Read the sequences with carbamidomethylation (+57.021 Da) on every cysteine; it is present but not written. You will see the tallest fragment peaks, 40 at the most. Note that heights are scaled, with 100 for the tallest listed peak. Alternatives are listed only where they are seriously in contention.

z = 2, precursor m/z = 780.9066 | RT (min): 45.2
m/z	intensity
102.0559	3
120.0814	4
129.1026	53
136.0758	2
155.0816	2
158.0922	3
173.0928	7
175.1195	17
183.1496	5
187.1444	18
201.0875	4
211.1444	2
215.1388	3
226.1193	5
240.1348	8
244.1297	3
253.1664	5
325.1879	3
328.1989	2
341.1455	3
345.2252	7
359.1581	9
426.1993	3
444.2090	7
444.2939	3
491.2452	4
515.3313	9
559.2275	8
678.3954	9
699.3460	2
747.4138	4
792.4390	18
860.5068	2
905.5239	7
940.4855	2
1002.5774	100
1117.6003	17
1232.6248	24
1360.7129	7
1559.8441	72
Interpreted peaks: 175.1195 = y1; 345.2252 = y3; 444.2939 = y4; 515.3313 = y5; 678.3954 = y6; 792.4390 = y7; 905.5239 = y8; 1002.5774 = y9; 1117.6003 = y10; 1232.6248 = y11; 1360.7129 = y12; 201.0875 = b2; 444.2090 = b4; 158.0922 = y1-17; 328.1989 = y3-17; 426.1993 = b4-18; 173.0928 = a2; 183.1496 = internal-PI-28; 211.1444 = internal-PI; 244.1297 = internal-KD; 325.1879 = internal-PIN; 359.1581 = internal-KDD; 102.0559 = imm(E); 136.0758 = imm(Y)
Top candidate: AEKDDPINYAVGLR
Probability: 99%
Theoretical neutral mass: 1559.7944 Da
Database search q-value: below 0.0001

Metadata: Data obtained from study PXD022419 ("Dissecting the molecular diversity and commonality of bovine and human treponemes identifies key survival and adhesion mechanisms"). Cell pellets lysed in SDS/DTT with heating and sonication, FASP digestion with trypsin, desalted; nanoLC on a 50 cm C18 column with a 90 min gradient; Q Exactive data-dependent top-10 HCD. Sample details: material: cell pellet. The digest was prepared with trypsin. The data come from Q Exactive.